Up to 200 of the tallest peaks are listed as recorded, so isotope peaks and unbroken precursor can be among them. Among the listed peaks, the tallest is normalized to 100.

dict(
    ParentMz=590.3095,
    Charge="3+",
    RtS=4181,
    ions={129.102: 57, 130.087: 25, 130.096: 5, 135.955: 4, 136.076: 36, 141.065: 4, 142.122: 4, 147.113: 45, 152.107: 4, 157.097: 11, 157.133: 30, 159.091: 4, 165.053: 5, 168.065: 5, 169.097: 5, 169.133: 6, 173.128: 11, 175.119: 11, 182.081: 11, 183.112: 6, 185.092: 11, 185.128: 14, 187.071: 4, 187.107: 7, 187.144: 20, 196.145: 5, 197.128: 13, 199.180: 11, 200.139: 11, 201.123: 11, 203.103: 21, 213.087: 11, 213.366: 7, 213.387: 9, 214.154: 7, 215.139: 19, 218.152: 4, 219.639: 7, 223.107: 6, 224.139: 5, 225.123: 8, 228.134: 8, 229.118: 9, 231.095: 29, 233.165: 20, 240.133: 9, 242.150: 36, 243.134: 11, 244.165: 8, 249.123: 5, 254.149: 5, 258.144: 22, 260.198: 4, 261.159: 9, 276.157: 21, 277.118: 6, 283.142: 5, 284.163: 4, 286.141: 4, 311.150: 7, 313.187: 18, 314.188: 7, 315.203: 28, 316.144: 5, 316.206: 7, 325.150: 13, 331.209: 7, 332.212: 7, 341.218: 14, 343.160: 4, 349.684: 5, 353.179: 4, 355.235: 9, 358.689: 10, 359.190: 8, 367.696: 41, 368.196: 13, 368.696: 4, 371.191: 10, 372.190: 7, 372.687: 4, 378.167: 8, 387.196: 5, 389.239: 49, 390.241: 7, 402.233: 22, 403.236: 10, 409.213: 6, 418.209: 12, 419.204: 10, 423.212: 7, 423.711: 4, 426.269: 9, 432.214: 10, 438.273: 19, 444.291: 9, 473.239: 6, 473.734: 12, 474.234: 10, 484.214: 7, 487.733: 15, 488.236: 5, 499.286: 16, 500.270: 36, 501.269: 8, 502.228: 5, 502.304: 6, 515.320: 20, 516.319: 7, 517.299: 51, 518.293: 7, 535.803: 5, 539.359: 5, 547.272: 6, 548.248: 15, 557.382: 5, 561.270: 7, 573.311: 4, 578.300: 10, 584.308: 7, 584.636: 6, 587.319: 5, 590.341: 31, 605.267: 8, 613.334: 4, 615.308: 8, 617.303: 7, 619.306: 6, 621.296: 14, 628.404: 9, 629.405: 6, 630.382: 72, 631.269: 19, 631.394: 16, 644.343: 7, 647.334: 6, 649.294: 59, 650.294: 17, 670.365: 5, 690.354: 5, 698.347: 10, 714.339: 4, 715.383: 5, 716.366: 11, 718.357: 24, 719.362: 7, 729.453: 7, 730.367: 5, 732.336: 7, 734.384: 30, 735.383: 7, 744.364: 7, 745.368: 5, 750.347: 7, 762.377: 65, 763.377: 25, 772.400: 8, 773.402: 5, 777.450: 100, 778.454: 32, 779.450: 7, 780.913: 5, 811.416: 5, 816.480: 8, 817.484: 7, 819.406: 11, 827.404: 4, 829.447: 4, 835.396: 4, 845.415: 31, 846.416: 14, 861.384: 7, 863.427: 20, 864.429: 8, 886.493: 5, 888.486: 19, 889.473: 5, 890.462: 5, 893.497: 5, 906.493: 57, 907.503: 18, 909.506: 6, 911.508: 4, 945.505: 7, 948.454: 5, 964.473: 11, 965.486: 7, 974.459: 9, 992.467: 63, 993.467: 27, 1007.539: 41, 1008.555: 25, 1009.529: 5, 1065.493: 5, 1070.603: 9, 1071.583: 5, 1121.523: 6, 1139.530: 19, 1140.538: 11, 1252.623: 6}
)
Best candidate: FDRETLTEFLQLEK - firm
Mods: none | Chemical formula: C80H125N19O26 | Intensity explained: 58% | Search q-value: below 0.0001 | Observed mass: 1767.907 Da | Order not fixed by the main ion series: F1-R3
Explained peaks:
y1 147.11
y2 276.16
y3 389.24
y4 517.30
y5 630.38
y6 777.45
y7 906.49
y8 1007.54
b3 419.20
b4 548.25
b5 649.29
b5(2+) 325.15
b6 762.38
b7 863.43
b7(2+) 432.21
b8 992.47
b9 1139.53
b10 1252.62
y1-H2O 129.10
y1-NH3 130.09
y2-H2O 258.14
y4-H2O 499.29
y4-NH3 500.27
y7-H2O 888.49
y7-NH3 889.47
b5-H2O(2+) 316.14
b6-H2O 744.36
b6-H2O(2+) 372.69
b7-H2O 845.42
b7-H2O(2+) 423.21
b8-H2O 974.46
b8-H2O(2+) 487.73
b9-H2O 1121.52
b9-H2O(2+) 561.27
a5 621.30
a6 734.38
a8 964.47
parent-H2O(3+) 584.31
int. TL-CO 187.14
int. TL-H2O 197.13
int. ET-CO 203.10
int. ET-H2O 213.09
int. LQ-CO 214.15
int. TL 215.14
int. LE-H2O 225.12
int. ET 231.10
int. FL-CO 233.17
int. LQ 242.15
int. LE 243.13
int. EF-CO 249.12
int. FL 261.16
int. EF 277.12
int. QLE-H2O 353.18
int. LQL 355.24
int. QLE 371.19
int. TEF 378.17
int. RET 387.20
int. DRET 502.23
int. FLQL 502.30
y3 isotope 390.24
b7-H2O(2+) isotope 423.71
b8-H2O(2+) isotope 488.24
y4-NH3 isotope 501.27
b5 isotope 650.29
a6 isotope 735.38
b6-H2O isotope 745.37
b6 isotope 763.38
y6 isotope 778.45
b7-H2O isotope 846.42
b7 isotope 864.43
y7 isotope 907.50
b8 isotope 993.47
b9 isotope 1140.54

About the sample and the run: Taxon: Maribacter sp. MAR_2009_72. The sample: strain: MAR_2009_72 (DSM 29384); material: cells; medium: HaHa_100V with 0.3 g/L casamino acids; treatment: galactose; dose: 2 g/L; time: harvest at OD600 0.25. Digestion of the proteins employed trypsin. Spectra were recorded on Q Exactive HF using HCD fragmentation.